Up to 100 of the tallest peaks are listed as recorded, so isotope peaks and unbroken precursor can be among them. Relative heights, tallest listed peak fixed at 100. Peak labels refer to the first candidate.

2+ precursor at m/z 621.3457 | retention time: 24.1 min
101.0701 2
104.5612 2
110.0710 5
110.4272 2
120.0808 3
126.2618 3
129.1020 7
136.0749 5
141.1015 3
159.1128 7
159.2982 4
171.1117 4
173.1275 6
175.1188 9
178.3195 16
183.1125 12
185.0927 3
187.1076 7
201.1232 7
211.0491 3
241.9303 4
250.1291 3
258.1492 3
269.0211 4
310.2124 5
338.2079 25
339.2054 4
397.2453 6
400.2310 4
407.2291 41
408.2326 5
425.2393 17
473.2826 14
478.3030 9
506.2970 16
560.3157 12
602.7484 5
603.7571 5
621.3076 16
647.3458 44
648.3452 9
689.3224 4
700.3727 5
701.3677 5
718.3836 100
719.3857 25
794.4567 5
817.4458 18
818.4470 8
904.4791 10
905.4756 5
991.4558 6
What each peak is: 175.1188 y1 +R; 473.2826 y4 +GLQ; 560.3157 y5 +S; 647.3458 y6 +S; 718.3836 y7 +A; 817.4458 y8 +V; 904.4791 y9 +S; 338.2079 b3 +(pyro)-QLL; 425.2393 b4 +S; 700.3727 y7-H2O; 407.2291 b4-H2O; 506.2970 b5-H2O; 310.2124 a3; 397.2453 a4; 159.1128 int(SV-CO); 171.1117 int(VA); 173.1275 int(LS-CO); 183.1125 int(LS-H2O); 187.1076 int(SV); 201.1232 int(LS); 101.0701 immonium Q; 408.2326 b4-H2O M+1; 648.3452 y6 M+1; 719.3857 y7 M+1; 818.4470 y8 M+1; 905.4756 y9 M+1
Interpretation: (pyro)-QLLSVASSGLQR (prob. 99%)
Error: -0.6 ppm
Intensity explained: 76%
Bond coverage: 7 of 11
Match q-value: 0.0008
Order not shown by the fragments: Q1-L3, G9-Q11

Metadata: The sample analysed here came from Xenopus laevis. The sample: material: egg extract replicating chromatin; fraction: band 07. Digestion was done with trypsin. Spectra were acquired on Orbitrap Fusion Lumos.